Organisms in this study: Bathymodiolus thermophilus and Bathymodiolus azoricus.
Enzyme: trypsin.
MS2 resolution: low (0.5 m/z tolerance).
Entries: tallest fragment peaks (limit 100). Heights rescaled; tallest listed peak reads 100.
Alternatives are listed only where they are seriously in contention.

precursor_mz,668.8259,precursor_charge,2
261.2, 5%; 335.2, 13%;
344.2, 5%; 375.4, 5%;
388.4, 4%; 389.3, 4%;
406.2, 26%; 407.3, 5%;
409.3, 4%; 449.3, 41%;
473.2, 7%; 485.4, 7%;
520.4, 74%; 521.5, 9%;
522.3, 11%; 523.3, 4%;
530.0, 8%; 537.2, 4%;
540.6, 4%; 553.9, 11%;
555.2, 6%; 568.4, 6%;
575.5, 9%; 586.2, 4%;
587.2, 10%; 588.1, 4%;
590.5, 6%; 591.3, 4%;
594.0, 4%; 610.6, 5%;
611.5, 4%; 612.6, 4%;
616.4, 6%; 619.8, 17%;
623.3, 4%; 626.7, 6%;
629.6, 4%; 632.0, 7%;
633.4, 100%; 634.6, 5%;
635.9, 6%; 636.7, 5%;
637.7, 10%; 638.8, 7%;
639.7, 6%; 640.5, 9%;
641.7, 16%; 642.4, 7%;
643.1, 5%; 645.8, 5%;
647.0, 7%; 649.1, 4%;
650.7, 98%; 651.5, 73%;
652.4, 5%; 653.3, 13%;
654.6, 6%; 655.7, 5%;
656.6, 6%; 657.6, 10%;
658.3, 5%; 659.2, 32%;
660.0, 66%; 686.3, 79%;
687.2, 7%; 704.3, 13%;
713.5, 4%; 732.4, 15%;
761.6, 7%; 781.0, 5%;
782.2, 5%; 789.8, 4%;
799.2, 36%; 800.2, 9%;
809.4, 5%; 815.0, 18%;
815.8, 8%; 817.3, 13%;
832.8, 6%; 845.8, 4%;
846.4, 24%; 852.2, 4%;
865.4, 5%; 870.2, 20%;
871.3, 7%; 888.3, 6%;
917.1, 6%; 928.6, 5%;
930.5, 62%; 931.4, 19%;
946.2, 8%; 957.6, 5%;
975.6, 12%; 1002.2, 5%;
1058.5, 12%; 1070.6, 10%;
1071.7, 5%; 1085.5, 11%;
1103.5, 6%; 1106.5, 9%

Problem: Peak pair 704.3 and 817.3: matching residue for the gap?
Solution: Taking the difference yields 113.0, in agreement with leucine or isoleucine (L/I), residue mass 113.1.

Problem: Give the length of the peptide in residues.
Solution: Number of residues: 12.

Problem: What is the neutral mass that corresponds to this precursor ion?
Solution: 1335.637 Da. Working: subtract the proton mass 1.00728 from the m/z, then multiply by 2.

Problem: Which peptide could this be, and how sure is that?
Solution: {"ETMENVLANTSK": "99%"}

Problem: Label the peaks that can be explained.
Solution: 335.2 (y3 +TSK); 449.3 (y4 +N); 520.4 (y5 +A); 633.4 (y6 +L); 732.4 (y7 +V); 846.4 (y8 +N); 975.6 (y9 +E); 1106.5 (y10 +M); 553.9 (y10++); 704.3 (b6); 817.3 (b7 +L); 888.3 (b8 +A); 1103.5 (b10 +NT); 473.2 (b4-H2O); 587.2 (b5-H2O); 686.3 (b6-H2O); 1085.5 (b10-H2O); 660.0 (parent-H2O++); 521.5 (y5 isotope); 634.6 (y6 isotope)

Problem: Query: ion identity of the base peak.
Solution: m/z: 633.4 | Ion: y6 | Description: the last 6 residues (LANTSK), charge 1+

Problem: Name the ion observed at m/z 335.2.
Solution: mz=335.2; ion=y3; description=the last 3 residues (TSK), charge 1+